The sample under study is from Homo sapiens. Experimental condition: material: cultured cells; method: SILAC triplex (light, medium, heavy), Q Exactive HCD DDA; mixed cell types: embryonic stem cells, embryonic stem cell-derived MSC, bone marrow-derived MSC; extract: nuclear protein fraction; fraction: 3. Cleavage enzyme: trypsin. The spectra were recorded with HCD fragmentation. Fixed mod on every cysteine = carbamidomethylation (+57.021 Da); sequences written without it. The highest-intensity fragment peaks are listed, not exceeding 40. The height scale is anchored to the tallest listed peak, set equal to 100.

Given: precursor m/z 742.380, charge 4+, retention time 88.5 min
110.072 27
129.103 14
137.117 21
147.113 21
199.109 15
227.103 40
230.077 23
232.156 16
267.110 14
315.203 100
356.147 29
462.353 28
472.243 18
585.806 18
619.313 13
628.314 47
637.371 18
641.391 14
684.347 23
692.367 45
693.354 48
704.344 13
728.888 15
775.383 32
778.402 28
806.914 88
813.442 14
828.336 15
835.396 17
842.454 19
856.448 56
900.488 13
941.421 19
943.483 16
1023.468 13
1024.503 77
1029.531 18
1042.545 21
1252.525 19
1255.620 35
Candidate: RHAPSPEPAVQGTGVAGVPEESGDAAAIPAK
Estimated confidence: good
PTMs: none
Calculated mass: 2965.4894 Da
Share of listed intensity explained: 67%
Cleavages seen: 14 of 30
Protein: Uracil-DNA glycosylase (UNG, P13051)
Position in protein: 19-49
Precursor neutral mass: 2965.491 Da
Order taken from the database: R1-E7, P8-A9, G12-G14, V15-A16, P19-E20, G23-D24, A25-I28, P29-A30
Assigned peaks:
110.072 27 imm(H)
129.103 14 y1-H2O
137.117 21 ?
147.113 21 y1
199.109 15 int PE-CO
227.103 40 int PE
230.077 23 ?
232.156 16 ?
267.110 14 ?
315.203 100 y3
356.147 29 int PEE
462.353 28 ?
472.243 18 b9 2+
585.806 18 b11 2+
619.313 13 y13-H2O 2+
628.314 47 y13 2+
637.371 18 ?
641.391 14 y7
684.347 23 b14-H2O 2+
692.367 45 ?
693.354 48 b14 2+
704.344 13 ?
728.888 15 ?
775.383 32 b7
778.402 28 b16 2+
806.914 88 b17 2+
813.442 14 y9
828.336 15 ?
835.396 17 ?
842.454 19 ?
856.448 56 b18 2+
900.488 13 y10
941.421 19 ?
943.483 16 b9
1023.468 13 ?
1024.503 77 ?
1029.531 18 y11
1042.545 21 b10
1252.525 19 ?
1255.620 35 y13